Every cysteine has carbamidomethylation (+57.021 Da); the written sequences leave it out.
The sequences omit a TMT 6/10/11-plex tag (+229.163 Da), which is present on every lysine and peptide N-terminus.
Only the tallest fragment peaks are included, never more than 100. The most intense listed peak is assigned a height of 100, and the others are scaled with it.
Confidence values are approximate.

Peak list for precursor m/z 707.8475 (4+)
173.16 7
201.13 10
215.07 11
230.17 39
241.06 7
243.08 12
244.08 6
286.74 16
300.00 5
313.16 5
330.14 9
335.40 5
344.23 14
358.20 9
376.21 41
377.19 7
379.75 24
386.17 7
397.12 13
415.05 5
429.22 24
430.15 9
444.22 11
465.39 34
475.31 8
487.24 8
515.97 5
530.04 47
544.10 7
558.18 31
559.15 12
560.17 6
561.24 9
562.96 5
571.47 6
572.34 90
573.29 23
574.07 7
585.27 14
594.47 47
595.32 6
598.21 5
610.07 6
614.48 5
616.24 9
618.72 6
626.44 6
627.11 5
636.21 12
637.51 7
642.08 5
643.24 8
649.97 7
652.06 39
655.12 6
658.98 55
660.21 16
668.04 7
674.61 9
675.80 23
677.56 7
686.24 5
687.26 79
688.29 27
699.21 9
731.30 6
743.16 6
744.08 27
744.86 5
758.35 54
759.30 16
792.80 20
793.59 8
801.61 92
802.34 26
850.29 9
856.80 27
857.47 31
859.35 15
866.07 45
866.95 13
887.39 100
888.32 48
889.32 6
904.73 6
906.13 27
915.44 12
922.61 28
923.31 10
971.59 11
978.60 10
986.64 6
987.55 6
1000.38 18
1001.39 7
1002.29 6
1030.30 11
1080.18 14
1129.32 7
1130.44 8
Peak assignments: y3^2 286.74, a2 330.14, b2 358.20, y1 376.21, y1 13C 377.19, b3 429.22, b3 13C 430.15, y4^2 465.39, y2 475.31, y5^2 530.04, b4 558.18, b4 13C 559.15, y3 572.34, y3 13C 573.29, y6^2 594.47, y7^2 652.06, b5 687.26, b5 13C 688.29, y9-H3PO4^2 744.08, b6 758.35, b6 13C 759.30, y9^2 792.80, y10-H3PO4^2 801.61, y10^2 850.29, a7 859.35, y11-H3PO4^2 866.07, b7 887.39, b7 13C 888.32, y12-H3PO4^2 922.61, y12^2 971.59, b8 1000.38, b8 13C 1001.39, b16-H3PO4^2 1080.18
Peptide matches:
1) GAAEEAELEDS[Phospho]DDEEKPVK (high, 99%)
Modifications: phosphorylation on S11
Elemental formula: C108[13C]12H194N24[15N]3O48P
Precursor error: -0.4 ppm
Intensity explained: 60%
Protein's organism: Homo sapiens
Measured neutral mass: 2827.361 Da
Order taken from the database: G1-A2, S11-D12

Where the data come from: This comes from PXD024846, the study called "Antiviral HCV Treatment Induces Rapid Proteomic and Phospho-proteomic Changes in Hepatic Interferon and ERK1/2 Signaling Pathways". Organism(s): Homo sapiens. Recorded for this sample: material: liver biopsy; clinical group: chronic hepatitis C virus infection; treatment: before and after direct-acting antiviral therapy mixed in TMT plex. Note that the instrument was Orbitrap Fusion. MS2 resolution: low (0.5 m/z tolerance).